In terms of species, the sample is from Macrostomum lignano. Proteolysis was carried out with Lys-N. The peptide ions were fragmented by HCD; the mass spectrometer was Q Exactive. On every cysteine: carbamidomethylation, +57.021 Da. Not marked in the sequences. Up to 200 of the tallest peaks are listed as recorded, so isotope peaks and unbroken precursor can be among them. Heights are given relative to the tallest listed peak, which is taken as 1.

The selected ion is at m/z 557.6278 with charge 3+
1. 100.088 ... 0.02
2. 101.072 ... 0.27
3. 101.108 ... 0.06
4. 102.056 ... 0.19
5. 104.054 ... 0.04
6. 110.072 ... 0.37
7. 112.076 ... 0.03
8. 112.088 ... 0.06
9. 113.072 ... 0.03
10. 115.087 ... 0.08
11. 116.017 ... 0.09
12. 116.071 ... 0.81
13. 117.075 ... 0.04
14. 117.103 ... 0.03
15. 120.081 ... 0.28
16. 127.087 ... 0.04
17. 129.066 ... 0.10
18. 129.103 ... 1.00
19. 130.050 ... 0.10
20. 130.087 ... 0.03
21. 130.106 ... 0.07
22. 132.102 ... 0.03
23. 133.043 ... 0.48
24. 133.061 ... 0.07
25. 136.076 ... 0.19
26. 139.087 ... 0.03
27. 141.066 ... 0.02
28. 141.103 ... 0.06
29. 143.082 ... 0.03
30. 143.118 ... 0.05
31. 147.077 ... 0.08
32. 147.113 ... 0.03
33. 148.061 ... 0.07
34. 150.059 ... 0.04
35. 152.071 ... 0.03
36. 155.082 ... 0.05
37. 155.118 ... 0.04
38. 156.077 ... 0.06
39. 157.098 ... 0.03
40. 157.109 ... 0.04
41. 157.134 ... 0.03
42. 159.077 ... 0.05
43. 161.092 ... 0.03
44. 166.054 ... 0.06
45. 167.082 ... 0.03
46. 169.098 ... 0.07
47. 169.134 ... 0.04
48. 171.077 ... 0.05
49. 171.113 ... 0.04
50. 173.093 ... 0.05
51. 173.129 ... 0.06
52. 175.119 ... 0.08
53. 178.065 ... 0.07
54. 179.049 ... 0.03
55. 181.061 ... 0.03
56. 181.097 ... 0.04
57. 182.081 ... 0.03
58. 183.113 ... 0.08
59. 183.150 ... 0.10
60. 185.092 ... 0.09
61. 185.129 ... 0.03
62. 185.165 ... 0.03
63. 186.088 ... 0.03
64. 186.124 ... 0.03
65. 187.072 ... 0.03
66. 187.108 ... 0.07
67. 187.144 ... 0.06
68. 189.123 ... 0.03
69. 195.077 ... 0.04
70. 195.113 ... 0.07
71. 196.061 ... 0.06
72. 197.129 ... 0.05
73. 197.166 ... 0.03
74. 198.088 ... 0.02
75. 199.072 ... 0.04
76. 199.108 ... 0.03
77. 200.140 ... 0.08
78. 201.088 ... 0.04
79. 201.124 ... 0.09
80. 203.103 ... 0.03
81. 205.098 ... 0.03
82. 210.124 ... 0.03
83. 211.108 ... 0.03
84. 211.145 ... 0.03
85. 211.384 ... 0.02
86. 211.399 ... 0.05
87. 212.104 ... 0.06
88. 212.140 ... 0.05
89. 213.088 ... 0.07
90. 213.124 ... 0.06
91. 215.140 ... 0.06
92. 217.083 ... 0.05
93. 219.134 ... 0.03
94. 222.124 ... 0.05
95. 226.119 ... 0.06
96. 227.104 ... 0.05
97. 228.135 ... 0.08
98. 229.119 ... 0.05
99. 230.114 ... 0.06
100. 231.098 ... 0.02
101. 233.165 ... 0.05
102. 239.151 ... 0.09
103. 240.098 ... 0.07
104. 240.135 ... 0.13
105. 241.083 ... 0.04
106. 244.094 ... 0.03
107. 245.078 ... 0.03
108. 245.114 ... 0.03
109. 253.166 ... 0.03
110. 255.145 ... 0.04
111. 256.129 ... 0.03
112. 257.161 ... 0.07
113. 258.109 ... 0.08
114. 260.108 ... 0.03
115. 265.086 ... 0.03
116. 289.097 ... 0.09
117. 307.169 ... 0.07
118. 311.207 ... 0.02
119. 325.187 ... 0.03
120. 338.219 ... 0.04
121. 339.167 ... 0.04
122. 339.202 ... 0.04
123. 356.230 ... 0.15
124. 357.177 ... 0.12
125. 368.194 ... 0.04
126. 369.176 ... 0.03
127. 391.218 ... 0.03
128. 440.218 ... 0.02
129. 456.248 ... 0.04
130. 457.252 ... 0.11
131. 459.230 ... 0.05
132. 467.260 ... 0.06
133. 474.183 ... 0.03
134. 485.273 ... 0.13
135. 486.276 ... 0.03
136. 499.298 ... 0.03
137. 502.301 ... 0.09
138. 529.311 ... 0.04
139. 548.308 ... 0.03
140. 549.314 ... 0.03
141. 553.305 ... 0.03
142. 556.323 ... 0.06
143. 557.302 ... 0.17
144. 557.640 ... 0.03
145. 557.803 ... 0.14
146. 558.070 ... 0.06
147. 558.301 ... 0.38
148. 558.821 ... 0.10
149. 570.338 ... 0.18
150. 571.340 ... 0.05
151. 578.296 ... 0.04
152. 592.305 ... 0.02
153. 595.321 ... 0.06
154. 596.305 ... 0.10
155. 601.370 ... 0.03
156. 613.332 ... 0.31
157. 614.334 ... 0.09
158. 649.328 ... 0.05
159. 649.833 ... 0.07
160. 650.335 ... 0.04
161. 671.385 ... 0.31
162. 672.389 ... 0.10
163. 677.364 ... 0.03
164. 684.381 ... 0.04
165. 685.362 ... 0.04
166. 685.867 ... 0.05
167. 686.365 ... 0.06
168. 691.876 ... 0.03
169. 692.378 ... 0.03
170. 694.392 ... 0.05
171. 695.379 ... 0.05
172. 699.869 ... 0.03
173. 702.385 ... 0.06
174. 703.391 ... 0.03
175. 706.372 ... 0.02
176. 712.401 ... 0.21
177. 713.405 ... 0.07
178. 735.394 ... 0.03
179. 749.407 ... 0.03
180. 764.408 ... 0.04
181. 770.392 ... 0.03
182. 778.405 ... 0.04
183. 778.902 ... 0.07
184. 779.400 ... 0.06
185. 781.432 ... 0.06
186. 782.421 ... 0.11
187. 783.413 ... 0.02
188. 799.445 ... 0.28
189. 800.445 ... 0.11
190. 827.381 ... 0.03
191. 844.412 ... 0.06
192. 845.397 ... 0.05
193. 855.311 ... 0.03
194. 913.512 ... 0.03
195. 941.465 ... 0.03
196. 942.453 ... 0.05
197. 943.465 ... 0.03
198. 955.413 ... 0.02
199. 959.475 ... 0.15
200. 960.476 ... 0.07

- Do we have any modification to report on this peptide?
  Modifications to report: none.

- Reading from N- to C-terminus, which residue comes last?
  P (proline).

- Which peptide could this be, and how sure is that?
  {"KQVEQVCQTIRANP": 0.99}

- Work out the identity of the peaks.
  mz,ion
101.072,imm. Q
101.108,a1+
102.056,imm. E
112.088,imm. R-NH3
116.071,y1+
117.075,y1+ isotope
120.081,b2-H2O++
133.043,imm. C(cam)
212.104,y2-H2O+
213.088,y2-NH3+
230.114,y2+
239.151,b2-H2O+
240.135,b2-NH3+
257.161,b2+
307.169,b5++
338.219,b3-H2O+
339.167,QVE-H2O internal
339.202,b3-NH3+
356.230,b3+
357.177,QVE internal
391.218,y7-H2O++
456.248,VEQV internal
457.252,y4+
467.260,b4-H2O+
485.273,b4+
486.276,b4+ isotope
499.298,QTIR internal
553.305,y5-NH3+
570.338,y5+
571.340,y5+ isotope
595.321,b5-H2O+
596.305,b5-NH3+
613.332,b5+
614.334,b5+ isotope
671.385,y6+
672.389,y6+ isotope
685.867,b11++
686.365,b11++ isotope
694.392,b6-H2O+
695.379,b6-NH3+
712.401,b6+
713.405,b6+ isotope
778.405,b13++
778.902,b13++ isotope
779.400,b13++ 2nd isotope
781.432,y7-H2O+
782.421,y7-NH3+
799.445,y7+
800.445,y7+ isotope
941.465,y8-H2O+
942.453,y8-NH3+
959.475,y8+
960.476,y8+ isotope

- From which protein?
  Uncharacterized protein (BOX15_Mlig029227g3, A0A267F7C5), residues 79 to 92; the same sequence is also encoded elsewhere (other genes: 1).

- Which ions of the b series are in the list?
  b2, b3, b4, b5, b6, b11 and b13.

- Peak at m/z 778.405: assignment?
  Ion: b13++. m/z: 778.405. Corresponds to the first 13 residues (KQVEQVCQTIRAN), charge 2+.